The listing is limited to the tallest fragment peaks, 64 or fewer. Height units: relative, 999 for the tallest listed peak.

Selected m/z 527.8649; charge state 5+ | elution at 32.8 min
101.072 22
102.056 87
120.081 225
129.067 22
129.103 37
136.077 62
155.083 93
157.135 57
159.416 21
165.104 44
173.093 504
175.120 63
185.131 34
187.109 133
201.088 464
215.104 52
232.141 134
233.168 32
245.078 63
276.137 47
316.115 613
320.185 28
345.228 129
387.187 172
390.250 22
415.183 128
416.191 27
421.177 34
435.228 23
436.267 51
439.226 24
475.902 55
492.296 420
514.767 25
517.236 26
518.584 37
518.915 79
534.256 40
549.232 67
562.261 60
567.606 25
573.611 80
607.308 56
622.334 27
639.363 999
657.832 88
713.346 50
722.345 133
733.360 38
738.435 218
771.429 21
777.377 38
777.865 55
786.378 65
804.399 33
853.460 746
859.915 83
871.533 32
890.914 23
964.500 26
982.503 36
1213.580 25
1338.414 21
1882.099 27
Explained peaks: y(1)+ +R 175.120, y(10)+ 1213.580, y(10)++ 607.308, y(11)++ +T 657.832, y(12)++ +E 722.345, y(13)++ +Q 786.378, y(14)++ +F 859.915, y(14)+++ 573.611, b(2)+ +AG 129.067, b(4)+ +YE 421.177, b(5)+ +Q 549.232, b(7)+ +IA 733.360, b(8)+ +A 804.399, y(12)-H2O++ 713.346, y(13)-H2O++ 777.377, y(13)-NH3++ 777.865, a(2)+ 101.072, E immonium 102.056, F immonium 120.081, Y immonium 136.077
Match: AGYEQIAAIFQETADNEKEH[Oxidation]AKR [50%]

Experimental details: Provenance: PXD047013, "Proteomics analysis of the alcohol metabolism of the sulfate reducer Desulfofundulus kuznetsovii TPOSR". Sample origin: Desulfofundulus sp. TPOSR. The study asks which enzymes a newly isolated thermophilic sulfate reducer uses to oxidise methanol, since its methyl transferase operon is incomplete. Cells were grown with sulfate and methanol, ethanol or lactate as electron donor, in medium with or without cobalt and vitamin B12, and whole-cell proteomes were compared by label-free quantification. Sample details: strain: TPOSR (DSM 110707); genome: GCF_011393055.1; material: cells; treatment: lactate (20 mM) as electron donor; time: mid-exponential phase. Protein digestion was performed with trypsin. The instrument in this experiment was Orbitrap Exploris 480; ions were fragmented by HCD.